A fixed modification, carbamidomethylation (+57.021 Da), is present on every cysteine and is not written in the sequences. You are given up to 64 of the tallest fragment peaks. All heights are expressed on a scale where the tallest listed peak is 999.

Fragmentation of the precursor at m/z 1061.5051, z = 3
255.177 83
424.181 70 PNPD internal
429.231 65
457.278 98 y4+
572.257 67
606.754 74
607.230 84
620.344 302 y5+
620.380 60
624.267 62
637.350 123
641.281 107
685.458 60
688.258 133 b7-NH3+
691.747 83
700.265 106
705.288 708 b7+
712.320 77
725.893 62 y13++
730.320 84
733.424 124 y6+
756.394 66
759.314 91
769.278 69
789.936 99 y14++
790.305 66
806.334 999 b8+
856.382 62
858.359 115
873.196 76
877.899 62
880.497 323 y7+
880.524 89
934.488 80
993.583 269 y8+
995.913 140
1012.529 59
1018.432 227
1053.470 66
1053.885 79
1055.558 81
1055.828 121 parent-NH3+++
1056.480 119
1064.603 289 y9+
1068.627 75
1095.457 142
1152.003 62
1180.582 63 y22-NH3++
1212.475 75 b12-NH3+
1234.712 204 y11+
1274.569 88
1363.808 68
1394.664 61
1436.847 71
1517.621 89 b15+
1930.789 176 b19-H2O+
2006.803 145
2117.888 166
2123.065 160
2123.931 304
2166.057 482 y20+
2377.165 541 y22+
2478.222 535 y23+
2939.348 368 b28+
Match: QGM(ox)GSEVTPNPDSSNSQSEGLAIFIYNVPK [90%]
Molecular formula: C136H212N36O50S
Theoretical neutral mass: 3181.4874 Da
Precursor mass error: +1.9 ppm
Matched intensity: 60%
Source protein: Complement component 5 (c5, A0A8C9XJE4)
Location: 407-436
Observed mass: 3181.493 Da
Order not shown by the fragments: Q1-V7, P9-N10, P11-N15, S18-E19, G20-L21, N27-V28, P29-K30

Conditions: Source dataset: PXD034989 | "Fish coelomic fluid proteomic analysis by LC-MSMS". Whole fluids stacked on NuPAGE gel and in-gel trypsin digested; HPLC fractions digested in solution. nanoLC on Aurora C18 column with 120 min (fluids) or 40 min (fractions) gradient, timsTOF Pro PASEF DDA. The proteins underwent trypsin digestion. Spectra were acquired on timsTOF Pro.